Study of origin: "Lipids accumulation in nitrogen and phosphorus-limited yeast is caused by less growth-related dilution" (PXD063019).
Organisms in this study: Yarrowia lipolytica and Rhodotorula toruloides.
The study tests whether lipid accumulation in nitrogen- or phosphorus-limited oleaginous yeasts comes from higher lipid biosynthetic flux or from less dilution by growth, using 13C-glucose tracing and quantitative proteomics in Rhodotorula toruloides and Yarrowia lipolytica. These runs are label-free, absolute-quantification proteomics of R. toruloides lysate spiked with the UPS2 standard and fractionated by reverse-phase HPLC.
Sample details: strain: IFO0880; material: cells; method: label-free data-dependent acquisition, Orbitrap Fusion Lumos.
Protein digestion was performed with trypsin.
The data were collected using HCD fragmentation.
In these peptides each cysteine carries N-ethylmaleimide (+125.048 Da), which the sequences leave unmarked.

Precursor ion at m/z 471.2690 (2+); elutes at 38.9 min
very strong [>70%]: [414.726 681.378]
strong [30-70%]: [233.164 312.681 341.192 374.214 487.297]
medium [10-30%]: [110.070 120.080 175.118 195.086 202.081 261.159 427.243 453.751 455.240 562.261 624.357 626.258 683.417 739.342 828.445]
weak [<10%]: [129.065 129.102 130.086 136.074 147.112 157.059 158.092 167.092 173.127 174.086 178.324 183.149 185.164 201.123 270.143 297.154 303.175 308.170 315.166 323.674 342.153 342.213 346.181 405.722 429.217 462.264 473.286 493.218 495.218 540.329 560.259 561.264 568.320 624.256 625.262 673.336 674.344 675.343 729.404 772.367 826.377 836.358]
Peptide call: LFGHLAQR - confident, 99%
PTMs: none | Monoisotopic mass: 940.5243 Da | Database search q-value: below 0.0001 | Residues whose order the peaks leave open: none
Peak annotations:
ion	m/z
y1	175.118
y2	303.175
y3	374.214
y4	487.297
y5	624.357
y5++	312.681
y6	681.378
y6++	341.192
y7	828.445
y7++	414.726
b2	261.159
b4	455.240
b5	568.320
y1-NH3	158.092
a2	233.164
a4	427.243
a5	540.329
p-H2O++	462.264
int(GH-CO)	167.092
int(GH)	195.086
int(GHL)	308.170
int(FGH)	342.153
imm. H	110.070
imm. F	120.080